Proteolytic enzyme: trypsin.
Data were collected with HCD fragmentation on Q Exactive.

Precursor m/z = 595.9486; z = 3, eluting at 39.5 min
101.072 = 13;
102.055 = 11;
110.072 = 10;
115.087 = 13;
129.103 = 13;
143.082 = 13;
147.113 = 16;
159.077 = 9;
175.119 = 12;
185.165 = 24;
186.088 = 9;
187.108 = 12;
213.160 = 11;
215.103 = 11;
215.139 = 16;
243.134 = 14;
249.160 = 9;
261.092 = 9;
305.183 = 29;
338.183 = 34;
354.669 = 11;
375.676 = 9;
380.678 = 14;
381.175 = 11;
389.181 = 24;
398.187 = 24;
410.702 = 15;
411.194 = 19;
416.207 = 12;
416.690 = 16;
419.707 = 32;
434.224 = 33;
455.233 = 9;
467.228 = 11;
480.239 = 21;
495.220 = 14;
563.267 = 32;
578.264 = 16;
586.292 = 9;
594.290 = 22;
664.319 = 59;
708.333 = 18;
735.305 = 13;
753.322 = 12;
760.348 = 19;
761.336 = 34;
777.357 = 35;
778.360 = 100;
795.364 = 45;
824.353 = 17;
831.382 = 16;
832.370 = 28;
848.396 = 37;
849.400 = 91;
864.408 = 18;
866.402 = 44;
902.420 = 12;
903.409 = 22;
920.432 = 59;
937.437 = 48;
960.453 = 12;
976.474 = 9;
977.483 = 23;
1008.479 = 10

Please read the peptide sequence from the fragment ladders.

With a charge of 3+, the precursor at m/z 595.9486 amounts to 1784.824 Da as a neutral molecule.

In the y series, reading runs from the C-terminus and begins at water plus a proton (19.018):
y1 147.113: +128.095 = K
y3 305.183: +158.070 = a gap consistent with A + S, or G + T
y4 434.224: +129.041 = E
y5 563.267: +129.043 = E
y6 664.319: +101.052 = T
y7 778.360: +114.041 = N
y8 849.400: +71.040 = A
y9 920.432: +71.032 = A
MH+ exceeds the last y ion by 865.40, corresponding to an unresolved gap

With a proton (1.007) as the starting point, the b ladder from the N-terminus reads:
b2 243.134: +242.127 = a gap consistent with E + L/I, or K + N
b4 495.220: +252.086 = a gap consistent with D + H
b5 594.290: +99.070 = V
b6 708.333: +114.043 = N
b7 795.364: +87.031 = S
b8 866.402: +71.038 = A
b9 937.437: +71.035 = A
b10 1008.479: +71.042 = A

Result: <242.127><252.086>VNSAAANTEE<158.070>K, incomplete where a mass is shown.

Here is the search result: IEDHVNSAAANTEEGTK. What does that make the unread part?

IE weighs 242.127, for the gap of 242.127.
DH weighs 252.086, for the gap of 252.086.
GT weighs 158.069, for the gap of 158.070.
Calculated mass 1784.818 Da; observed 1784.824 Da.

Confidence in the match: 99%
Labelled peaks: y1 at 147.113, y3 at 305.183, y4 at 434.224, y5 at 563.267, y6 at 664.319, y7 at 778.360, y8 at 849.400, y9 at 920.432, b2 at 243.134, b4 at 495.220, b5 at 594.290, b6 at 708.333, b6++ at 354.669, b7 at 795.364, b7++ at 398.187, b8 at 866.402, b9 at 937.437, b10 at 1008.479, y1-H2O at 129.103, y7-H2O at 760.348, y7-NH3 at 761.336, y7-H2O++ at 380.678, y8-H2O at 831.382, y8-NH3 at 832.370, y8-NH3++ at 416.690, y9-H2O at 902.420, y9-NH3 at 903.409, b7-H2O at 777.357, b7-H2O++ at 389.181, b8-H2O at 848.396, a2 at 215.139, a4 at 467.228, int AA-CO at 115.087, int AA at 143.082, int SA at 159.077, int AN at 186.088, immonium E at 102.055, immonium H at 110.072